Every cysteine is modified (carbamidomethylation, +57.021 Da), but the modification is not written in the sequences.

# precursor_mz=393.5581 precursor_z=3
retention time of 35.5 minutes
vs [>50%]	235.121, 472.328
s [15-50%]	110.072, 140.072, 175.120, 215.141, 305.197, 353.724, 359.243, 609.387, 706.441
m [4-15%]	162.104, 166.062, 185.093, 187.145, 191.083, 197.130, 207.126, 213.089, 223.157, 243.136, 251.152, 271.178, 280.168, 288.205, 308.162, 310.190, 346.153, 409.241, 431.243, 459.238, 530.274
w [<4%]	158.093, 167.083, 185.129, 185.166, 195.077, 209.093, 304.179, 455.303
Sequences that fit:
#1 Q(deam)TLEPHLALR (99%)
Calculated mass: 1177.6455 Da; Precursor mass error: +5.9 ppm; Bond coverage: 6 of 9; Protein match: Activin receptor type-1-like (ACVRL1, P37023); Taxon: Homo sapiens; Neutral mass: 1177.652 Da
Labelled peaks:
- H immonium, 110.072
- y1-NH3, 158.093
- y1, 175.120
- LA internal, 185.129
- TL-CO internal, 187.145
- TL-H2O internal, 197.130
- PH-CO internal, 207.126
- b2-H2O, 213.089
- TL internal, 215.141
- HL-CO internal, 223.157
- PH internal, 235.121
- LE internal, 243.136
- HL internal, 251.152
- y2-NH3, 271.178
- y2, 288.205
- y5 2+, 305.197
- y6 2+, 353.724
- y3, 359.243
- y7-H2O 2+, 409.241
- y4-NH3, 455.303
- y4, 472.328
- y5, 609.387
- y6, 706.441

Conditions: The sample was obtained from Homo sapiens. Peptides were generated by digestion with trypsin. The method of fragmentation was HCD.